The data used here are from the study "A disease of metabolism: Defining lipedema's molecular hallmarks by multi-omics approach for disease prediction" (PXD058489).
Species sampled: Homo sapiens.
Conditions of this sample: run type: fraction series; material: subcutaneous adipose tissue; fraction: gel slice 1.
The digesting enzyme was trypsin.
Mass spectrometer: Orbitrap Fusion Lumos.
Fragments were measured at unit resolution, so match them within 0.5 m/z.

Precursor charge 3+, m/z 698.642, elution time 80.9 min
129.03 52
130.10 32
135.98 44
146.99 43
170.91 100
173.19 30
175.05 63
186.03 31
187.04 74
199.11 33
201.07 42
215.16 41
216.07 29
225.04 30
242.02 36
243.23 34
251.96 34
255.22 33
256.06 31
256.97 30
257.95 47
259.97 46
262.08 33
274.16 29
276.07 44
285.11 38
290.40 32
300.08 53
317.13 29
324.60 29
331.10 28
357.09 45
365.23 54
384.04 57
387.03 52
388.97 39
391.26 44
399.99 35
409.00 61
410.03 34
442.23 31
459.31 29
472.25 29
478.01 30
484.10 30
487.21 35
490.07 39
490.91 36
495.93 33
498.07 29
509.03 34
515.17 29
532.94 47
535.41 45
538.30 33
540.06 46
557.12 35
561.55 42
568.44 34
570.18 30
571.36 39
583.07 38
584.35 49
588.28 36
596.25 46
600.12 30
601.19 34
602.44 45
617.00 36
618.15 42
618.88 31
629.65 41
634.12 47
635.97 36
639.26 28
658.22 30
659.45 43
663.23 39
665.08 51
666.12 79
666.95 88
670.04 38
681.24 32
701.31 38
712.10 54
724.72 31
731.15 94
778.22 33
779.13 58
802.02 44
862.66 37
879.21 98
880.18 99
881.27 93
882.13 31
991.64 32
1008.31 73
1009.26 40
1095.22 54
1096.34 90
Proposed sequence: NHDEM(ox)SFNSGDIIQVDEK, 99%
Chemical formula: C86H132N24O35S | Intensity explained: 8% | Bonds covered: 7 of 17 | Species: Homo sapiens | Neutral mass: 2092.904 Da
Peak annotations: y_3 391.26; y_2 276.07; y_1 146.99; y_5 618.15; y_4 490.07; b_10++ 568.44; y_9++ 509.03; b_4-H2O 478.01; y_4-H2O 472.25